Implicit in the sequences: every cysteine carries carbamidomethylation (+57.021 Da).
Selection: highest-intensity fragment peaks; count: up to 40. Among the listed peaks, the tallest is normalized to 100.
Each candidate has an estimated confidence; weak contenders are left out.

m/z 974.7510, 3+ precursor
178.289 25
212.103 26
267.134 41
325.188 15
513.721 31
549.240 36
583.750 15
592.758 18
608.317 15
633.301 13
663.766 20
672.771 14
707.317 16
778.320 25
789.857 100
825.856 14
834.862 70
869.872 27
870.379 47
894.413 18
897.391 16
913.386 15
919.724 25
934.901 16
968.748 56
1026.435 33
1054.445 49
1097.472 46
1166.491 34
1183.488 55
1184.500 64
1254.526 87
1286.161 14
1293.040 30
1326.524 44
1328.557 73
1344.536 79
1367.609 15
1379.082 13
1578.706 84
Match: NGLHSVCEEASCPNLAECFNHGTATF
Reliability: confident, 99%
Modifications: only the fixed ones | Chemical formula: C121H180N36O43S3 | Theoretical neutral mass: 2921.2167 Da | Intensity explained: 94% | Backbone bonds with an ion: 15 of 25 | Protein: Lipoyl synthase (lipA, P60718) | Organism: Escherichia coli | Specificity: one end was not made by the enzyme
Peak annotations: 212.103 (internal PN), 267.134 (y2), 325.188 (internal PNL), 513.721 (b9^2), 549.240 (b10^2), 583.750 (b11-H2O^2), 592.758 (b11^2), 608.317 (b6), 633.301 (y6), 663.766 (b12-H2O^2), 672.771 (b12^2), 778.320 (b14^2), 789.857 (y14^2), 825.856 (b15-H2O^2), 834.862 (b15^2), 869.872 (y15^2), 870.379 (b16^2), 894.413 (y8), 897.391 (b8), 913.386 (y16^2), 934.901 (b17^2), 968.748 (precursor-H2O^3), 1026.435 (b9), 1054.445 (y9), 1097.472 (b10), 1166.491 (b11-H2O), 1183.488 (y10), 1184.500 (b11), 1254.526 (y11), 1293.040 (b23^2), 1326.524 (b12-H2O), 1328.557 (b24^2), 1344.536 (b12), 1367.609 (y12), 1379.082 (b25^2), 1578.706 (y14)

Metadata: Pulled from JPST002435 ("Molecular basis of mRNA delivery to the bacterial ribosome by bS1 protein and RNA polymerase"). Sample from Escherichia coli. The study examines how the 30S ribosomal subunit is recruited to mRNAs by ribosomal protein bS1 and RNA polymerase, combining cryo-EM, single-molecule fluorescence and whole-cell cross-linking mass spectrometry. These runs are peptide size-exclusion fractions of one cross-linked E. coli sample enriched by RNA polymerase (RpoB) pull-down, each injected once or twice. Sample details: fraction: peptide SEC fraction 7. The digestion used trypsin. The measurements used Orbitrap Fusion Lumos as the mass spectrometer and HCD for fragmentation.